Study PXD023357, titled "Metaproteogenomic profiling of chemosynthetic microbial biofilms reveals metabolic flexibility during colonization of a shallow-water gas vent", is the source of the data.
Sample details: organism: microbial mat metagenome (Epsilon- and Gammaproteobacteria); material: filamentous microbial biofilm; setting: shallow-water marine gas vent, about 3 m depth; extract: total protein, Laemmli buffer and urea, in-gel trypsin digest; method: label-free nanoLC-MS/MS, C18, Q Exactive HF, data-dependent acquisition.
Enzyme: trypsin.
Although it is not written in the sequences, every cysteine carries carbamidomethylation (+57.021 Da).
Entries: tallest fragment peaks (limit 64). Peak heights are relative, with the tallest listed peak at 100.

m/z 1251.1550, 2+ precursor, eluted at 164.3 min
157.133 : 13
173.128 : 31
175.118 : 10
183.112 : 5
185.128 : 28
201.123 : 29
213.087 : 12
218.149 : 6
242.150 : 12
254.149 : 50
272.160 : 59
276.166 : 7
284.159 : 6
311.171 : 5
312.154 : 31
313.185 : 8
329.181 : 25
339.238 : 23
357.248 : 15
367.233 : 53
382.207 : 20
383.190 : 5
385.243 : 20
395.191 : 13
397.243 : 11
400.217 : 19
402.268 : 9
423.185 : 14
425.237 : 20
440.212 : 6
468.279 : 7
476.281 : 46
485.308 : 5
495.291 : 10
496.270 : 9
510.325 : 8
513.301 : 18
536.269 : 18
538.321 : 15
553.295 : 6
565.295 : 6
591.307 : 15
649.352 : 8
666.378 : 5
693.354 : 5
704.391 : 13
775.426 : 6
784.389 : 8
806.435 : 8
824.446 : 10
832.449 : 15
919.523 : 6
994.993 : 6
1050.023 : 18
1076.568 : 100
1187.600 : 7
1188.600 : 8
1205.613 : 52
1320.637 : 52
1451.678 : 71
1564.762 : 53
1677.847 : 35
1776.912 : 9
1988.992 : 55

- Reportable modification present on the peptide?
  None to report.

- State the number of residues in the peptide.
  Residue count: 23.

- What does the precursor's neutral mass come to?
  The m/z less the proton mass (1.00728), all multiplied by 2, is 2500.295 Da.

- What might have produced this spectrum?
  ALSINPEVLLMDEPFGALDSLTR
Confidence: 99%
Other candidates: n/a

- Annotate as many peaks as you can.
  y10 = 1076.57, y13 = 1451.68, b3 = 272.16, y14 = 1564.76, b4-H2O = 367.23, y11 = 1205.61, y12 = 1320.64, b3-H2O = 254.15, y4 = 476.28, y15 = 1677.85, int(LS-CO) = 173.13, int(LS) = 201.12, b2 = 185.13, b4 = 385.24, y19-H2O 2+ = 1050.02, y5 = 591.31, a4 = 357.25, y8 = 832.45, y6 = 704.39, a2 = 157.13, int(GAL) = 242.15, y1 = 175.12, b8 = 824.45, y16 = 1776.91, b8-H2O = 806.44, y11-H2O isotope = 1188.60, y2 = 276.17, y11-H2O = 1187.60, b9-H2O = 919.52, y7 = 775.43, int(NPEV) = 440.21, int(LS-H2O) = 183.11

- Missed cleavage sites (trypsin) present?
  The peptide contains none.